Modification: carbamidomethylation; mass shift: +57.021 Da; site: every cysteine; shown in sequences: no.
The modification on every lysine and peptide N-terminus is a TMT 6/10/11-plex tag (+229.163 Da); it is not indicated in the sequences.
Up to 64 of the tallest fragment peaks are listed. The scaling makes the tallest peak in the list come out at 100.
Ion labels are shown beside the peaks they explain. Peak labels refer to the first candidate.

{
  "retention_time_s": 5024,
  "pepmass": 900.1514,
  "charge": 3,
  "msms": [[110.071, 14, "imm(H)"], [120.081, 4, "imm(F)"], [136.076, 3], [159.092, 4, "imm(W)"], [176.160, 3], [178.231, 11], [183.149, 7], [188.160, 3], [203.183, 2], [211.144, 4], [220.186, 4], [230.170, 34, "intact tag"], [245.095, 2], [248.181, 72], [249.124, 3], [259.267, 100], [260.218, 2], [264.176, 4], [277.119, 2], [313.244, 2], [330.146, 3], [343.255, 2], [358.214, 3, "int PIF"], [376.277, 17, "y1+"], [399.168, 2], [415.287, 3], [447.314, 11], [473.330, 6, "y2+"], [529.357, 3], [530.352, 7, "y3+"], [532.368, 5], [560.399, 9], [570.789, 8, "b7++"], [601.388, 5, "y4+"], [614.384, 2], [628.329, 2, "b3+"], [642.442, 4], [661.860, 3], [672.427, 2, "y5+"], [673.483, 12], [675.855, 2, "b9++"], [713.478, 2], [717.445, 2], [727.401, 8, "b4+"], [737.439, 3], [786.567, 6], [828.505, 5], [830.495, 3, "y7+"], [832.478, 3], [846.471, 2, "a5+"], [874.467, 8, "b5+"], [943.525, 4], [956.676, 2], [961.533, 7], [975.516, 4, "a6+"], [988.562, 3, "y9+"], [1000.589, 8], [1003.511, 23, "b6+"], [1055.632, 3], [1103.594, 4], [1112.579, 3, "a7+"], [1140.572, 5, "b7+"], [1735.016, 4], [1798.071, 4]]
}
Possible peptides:
  Q(-17.03)TWVFEHPIFVNSAGTAAGPK (70%)
Measured neutral mass: 2697.432 Da

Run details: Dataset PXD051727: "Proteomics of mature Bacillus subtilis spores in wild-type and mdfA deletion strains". Biological source: Bacillus subtilis PY79. Experimental condition: strain: PY79; material: mature spores; extract: high pH reversed-phase peptide fraction; fraction: 7. The peptides come from proteins digested with trypsin. MS instrument: Orbitrap Fusion.